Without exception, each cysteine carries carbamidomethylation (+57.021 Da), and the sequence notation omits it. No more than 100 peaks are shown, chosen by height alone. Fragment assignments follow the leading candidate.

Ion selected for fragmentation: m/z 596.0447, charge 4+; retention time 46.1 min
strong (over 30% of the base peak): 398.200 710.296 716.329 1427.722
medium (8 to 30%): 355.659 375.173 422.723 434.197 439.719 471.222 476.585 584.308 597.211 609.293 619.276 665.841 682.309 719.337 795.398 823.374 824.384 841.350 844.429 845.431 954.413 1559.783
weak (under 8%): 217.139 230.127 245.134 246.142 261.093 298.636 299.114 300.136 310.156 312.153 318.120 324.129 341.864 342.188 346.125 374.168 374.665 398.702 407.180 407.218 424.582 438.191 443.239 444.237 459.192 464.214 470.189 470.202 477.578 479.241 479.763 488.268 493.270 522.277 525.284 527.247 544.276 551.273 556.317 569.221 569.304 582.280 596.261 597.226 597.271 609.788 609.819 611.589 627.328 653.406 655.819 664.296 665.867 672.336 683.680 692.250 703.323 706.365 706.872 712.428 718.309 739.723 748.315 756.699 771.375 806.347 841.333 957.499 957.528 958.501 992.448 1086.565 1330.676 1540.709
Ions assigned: 716.329 (y7), 710.296 (b6), 844.429 (y8), 471.222 (int VM[+15.9949]E[-18.0106]L), 823.374 (b7), 355.659 (b6²⁺), 824.384 (b7+i), 845.431 (y8+i), 619.276 (y6), 682.309 (a6), 434.197 (y4), 422.723 (y8²⁺), 957.499 (y9), 958.501 (y9+i), 706.872 (y13²⁺+i), 771.375 (y14-NH3²⁺), 298.636 (b5²⁺), 756.699 (y20³⁺), 806.347 (b7-NH3), 459.192 (b4), 706.365 (y13²⁺)
ID: ICANHNIFPVM[+15.9949]E[-18.0106]LKPNAGSDR
Conf.: fair
Not ruled out: ICANHNIFP[+15.9949]VME[-18.0106]LKPNAGSDR [speculative]
The site of the modification is ambiguous.

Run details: The sample was digested using trypsin. The spectra were recorded on timsTOF Pro.